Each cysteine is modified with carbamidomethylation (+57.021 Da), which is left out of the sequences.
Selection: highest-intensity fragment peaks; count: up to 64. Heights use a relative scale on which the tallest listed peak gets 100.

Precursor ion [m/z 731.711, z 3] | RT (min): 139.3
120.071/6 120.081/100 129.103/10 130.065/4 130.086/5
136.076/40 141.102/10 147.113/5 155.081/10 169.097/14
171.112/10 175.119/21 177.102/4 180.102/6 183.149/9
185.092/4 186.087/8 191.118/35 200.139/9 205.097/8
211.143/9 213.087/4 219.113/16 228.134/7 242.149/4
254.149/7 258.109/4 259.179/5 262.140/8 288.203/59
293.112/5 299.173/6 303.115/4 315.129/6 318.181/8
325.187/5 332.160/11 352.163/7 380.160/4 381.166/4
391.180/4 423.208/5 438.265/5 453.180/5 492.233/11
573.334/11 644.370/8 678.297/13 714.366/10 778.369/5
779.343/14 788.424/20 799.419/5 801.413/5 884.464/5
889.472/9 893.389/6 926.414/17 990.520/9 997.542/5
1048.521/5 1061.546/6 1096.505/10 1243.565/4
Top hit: IGQEYPLPAYATTGSAGLDLR, 99%
Formula: C98H153N25O32
Bond coverage: 11 of 20
Source protein: Deoxyuridine 5'-triphosphate nucleotidohydrolase (dut, B4F0W6)
Measured neutral mass: 2192.111 Da
Peak identities: 175.119 y1, 288.203 y2, 573.334 y5, 644.370 y6, 788.424 y8, 889.472 y9, 990.520 y10, 1061.546 y11, 171.112 b2, 299.173 b3, 801.413 b7, 242.149 int(AGL), 315.129 int(GQE), 332.160 int(PAY), 136.076 imm(Y)

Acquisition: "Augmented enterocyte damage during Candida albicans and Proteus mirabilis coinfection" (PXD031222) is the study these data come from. The study covers Candida albicans and Proteus mirabilis HI4320. The sample: strain: HI4320; medium: KBM cell culture medium; treatment: none (unconditioned medium); time: 5 h. Protein digestion was performed with trypsin. Note that the instrument was Q Exactive HF.